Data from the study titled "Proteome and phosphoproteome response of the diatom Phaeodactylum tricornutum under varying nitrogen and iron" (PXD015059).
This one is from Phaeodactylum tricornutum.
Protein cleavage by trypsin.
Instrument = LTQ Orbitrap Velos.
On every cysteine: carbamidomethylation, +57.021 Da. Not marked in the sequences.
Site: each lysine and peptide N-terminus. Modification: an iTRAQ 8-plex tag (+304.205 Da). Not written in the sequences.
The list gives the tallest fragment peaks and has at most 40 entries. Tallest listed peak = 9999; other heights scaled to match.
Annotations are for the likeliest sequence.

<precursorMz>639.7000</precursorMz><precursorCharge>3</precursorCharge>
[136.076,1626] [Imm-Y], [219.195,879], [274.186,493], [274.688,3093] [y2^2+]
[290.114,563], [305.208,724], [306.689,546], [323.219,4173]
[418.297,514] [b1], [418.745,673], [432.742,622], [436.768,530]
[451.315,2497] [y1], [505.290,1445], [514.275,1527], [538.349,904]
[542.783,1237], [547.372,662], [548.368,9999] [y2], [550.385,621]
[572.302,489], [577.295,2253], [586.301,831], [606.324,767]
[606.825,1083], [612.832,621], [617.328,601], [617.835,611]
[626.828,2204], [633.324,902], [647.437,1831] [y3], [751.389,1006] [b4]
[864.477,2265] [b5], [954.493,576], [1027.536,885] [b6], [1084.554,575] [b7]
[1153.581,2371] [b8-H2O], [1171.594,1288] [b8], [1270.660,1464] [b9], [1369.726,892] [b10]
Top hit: IEM[+15.9949]GLYGSVVPK
Probability: 0.99
Could also be: none
Formula: C73[13C]14H145N19[15N]2O24S
Theoretical neutral mass: 1916.0902 Da
Protein match: Peptidyl-prolyl cis-trans isomerase (PHATRDRAFT_44585, B7FUK7)
Location: 20-31
Taxon: Phaeodactylum tricornutum
Measured neutral mass: 1916.078 Da
Order taken from the database: E2-G4